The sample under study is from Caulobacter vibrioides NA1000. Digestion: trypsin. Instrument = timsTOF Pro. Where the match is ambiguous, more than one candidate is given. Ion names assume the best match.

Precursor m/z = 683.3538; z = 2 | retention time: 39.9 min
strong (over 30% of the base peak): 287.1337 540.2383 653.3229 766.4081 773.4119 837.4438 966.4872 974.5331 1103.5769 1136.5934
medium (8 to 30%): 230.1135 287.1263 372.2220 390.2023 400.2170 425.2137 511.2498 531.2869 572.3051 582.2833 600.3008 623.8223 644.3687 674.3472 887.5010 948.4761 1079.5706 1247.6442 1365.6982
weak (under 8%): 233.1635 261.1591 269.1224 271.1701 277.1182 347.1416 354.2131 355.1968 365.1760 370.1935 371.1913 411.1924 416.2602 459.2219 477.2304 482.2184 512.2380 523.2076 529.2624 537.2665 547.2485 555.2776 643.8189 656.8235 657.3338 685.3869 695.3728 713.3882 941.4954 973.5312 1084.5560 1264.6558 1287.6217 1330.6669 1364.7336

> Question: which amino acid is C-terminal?
R (arginine).

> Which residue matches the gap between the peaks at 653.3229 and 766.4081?
It works out to 113.0852, which fits leucine or isoleucine (L/I) (residue mass 113.0841).

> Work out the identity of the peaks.
230.1135: b2 | 269.1224: b3-H2O | 287.1337: b3 | 371.1913: int. GIEA | 372.2220: a4 | 400.2170: b4 | 425.2137: y3 | 511.2498: b5-H2O | 512.2380: b5-NH3 | 523.2076: y4-NH3 | 529.2624: b5 | 531.2869: y9-H2O 2+ | 540.2383: y4 | 572.3051: a6 | 582.2833: b6-H2O | 600.3008: b6 | 623.8223: y11-H2O 2+ | 653.3229: y5 | 674.3472: prec-H2O 2+ | 685.3869: a7 | 695.3728: b7-H2O | 713.3882: b7 | 766.4081: y6 | 837.4438: y7 | 941.4954: b9 | 948.4761: y8-H2O | 966.4872: y8 | 1079.5706: y9 | 1136.5934: y10 | 1247.6442: y11-NH3 | 1264.6558: y11 | 1365.6982: prec

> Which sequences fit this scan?
TQGIEALLDYSR - 99%

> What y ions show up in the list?
y3, y4, y5, y6, y7, y8, y9, y10 and y11.

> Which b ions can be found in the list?
b2, b3, b4, b5, b6, b7 and b9.

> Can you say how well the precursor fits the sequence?
The theoretical value, m/z 683.3541, yields a relative error of -0.4 ppm.

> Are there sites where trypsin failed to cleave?
No.